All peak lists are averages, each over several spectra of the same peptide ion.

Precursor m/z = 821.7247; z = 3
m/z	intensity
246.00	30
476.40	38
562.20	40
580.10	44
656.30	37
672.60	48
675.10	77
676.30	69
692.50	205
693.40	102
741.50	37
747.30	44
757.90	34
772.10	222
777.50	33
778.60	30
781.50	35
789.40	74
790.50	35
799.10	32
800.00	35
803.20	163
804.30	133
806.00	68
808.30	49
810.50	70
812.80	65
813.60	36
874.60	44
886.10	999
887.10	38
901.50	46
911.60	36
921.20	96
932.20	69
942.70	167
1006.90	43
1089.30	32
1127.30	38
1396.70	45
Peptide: GTEYEIPMPEGQEAGPITSEISK (fairly confident, 90%)
Mods: none; Formula: C106H167N25O40S; Calculated monoisotopic mass: 2462.1523 Da; Residues the ladder does not order: G1-Y4, P7-M8, P9-G15, I17-S19, E20-K23
Peak labels: 476.40 [y4], 562.20 [b5-H2O], 580.10 [b5], 757.90 [b14-H2O++], 772.10 [y15++], 777.50 [y7], 874.60 [y8], 886.10 [y17++], 921.20 [b8], 942.70 [y18++], 1006.90 [y19++]

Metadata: The origin of the sample is Schizosaccharomyces pombe. Fragmentation type: CID. The fragment scans are low resolution (about ±0.5 m/z).